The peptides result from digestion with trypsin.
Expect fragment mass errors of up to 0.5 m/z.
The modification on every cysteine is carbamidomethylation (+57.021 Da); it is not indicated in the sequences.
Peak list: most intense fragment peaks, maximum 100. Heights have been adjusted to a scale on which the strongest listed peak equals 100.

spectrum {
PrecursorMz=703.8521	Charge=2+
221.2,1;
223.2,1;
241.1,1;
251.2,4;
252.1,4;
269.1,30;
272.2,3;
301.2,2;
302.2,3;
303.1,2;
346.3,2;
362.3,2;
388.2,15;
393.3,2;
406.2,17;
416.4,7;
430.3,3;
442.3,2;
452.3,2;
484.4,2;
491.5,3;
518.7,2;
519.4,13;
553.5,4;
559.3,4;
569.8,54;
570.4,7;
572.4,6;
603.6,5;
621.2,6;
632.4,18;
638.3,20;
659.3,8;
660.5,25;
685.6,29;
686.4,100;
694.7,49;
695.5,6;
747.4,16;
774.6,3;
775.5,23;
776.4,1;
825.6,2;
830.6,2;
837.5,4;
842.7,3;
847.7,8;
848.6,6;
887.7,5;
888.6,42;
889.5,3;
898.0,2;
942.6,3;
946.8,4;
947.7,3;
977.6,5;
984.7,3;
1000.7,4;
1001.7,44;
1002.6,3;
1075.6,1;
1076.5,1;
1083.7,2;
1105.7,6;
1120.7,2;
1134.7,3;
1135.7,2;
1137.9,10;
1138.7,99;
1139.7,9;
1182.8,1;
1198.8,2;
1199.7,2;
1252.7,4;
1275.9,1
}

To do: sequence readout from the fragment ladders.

Precursor at m/z 703.8521 and 2+, hence neutral mass 1405.690 Da.

Series: y; read from: C-terminus; start: water plus a proton (19.018):
y2 302.2: +283.2 = a gap, perhaps P + W
y3 430.3: +128.1 = K/Q
y4 559.3: +129.0 = E
y5 660.5: +101.2 = T
y6 775.5: +115.0 = D
y7 888.6: +113.1 = L/I
y8 1001.7: +113.1 = L/I
y9 1138.7: +137.0 = H
MH+ - last y ion: 268.0 = a gap, perhaps H + M

b series read N-terminus first; origin at a proton (1.007):
b2 269.1: +268.1 = a gap, perhaps H + M
b3 406.2: +137.1 = H
b4 519.4: +113.2 = L/I
b5 632.4: +113.0 = L/I
b6 747.4: +115.0 = D
b8 977.6: +230.2 = a gap, perhaps D + D, or E + T, or M + V
b9 1105.7: +128.1 = K/Q
b10 1252.7: +147.0 = F
MH+ - H2O - last b ion: 136.0 = an unassigned stretch

These singly charged ions give only part of the sequence: {268.1}HLLDTE(K/Q)F{136.0}. Leu and Ile weigh the same, so both are written L.

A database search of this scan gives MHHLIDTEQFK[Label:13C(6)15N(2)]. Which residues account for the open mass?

268.1 Da is MH, whose residues add up to 268.099.
136.0 Da is K[Label:13C(6)15N(2)], whose residues add up to 136.109.
Its calculated mass is 1405.690 Da, and the precursor gives 1405.690.

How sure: 99%
Peak annotations: y2 = 302.2 | y3 = 430.3 | y4 = 559.3 | y5 = 660.5 | y6 = 775.5 | y7 = 888.6 | y8 = 1001.7 | y9 = 1138.7 | y9(2+) = 569.8 | y10(2+) = 638.3 | b2 = 269.1 | b3 = 406.2 | b4 = 519.4 | b5 = 632.4 | b6 = 747.4 | b8 = 977.6 | b9 = 1105.7 | b10 = 1252.7 | y8-NH3 = 984.7 | y9-H2O = 1120.7 | b2-H2O = 251.2 | b7-H2O = 830.6 | a4 = 491.5 | b3-H2O or y6(2+) = 388.2 | precursor-H2O(2+) = 694.7 | y6 13C = 776.4 | y7 13C = 889.5 | y8 13C = 1002.6 | y9 13C = 1139.7